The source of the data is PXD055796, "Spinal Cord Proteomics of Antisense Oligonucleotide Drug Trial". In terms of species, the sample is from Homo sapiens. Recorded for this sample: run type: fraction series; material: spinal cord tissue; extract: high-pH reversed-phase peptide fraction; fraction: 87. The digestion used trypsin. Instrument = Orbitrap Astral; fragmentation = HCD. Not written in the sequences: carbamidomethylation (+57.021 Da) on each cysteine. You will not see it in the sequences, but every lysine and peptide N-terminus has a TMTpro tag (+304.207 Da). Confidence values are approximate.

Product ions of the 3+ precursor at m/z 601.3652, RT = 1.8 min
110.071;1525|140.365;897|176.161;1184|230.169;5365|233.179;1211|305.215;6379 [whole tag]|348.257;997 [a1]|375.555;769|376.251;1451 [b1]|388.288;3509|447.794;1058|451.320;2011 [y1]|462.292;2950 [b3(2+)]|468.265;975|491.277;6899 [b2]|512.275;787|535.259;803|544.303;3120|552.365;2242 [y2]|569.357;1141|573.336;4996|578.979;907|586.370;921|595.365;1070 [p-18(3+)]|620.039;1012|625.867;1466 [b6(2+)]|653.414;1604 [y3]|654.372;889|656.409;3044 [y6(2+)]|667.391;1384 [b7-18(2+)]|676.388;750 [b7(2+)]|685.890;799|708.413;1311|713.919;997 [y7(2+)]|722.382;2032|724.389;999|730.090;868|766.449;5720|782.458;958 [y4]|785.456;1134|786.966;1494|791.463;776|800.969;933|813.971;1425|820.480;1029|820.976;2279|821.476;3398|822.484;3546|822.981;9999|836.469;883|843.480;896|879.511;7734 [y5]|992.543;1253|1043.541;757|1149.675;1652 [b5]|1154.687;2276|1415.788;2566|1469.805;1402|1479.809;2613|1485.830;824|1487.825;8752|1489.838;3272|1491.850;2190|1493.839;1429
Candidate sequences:
#1 ADKPETTK (confidence 99%)
Theoretical neutral mass: 1801.0767 Da; Mass error: -1.6 ppm; Matched intensity: 31%; Bonds covered: 7 of 7; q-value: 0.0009; Measured neutral mass: 1801.074 Da; Peptide ends: one end was not made by the enzyme; Stretches of unproven order: none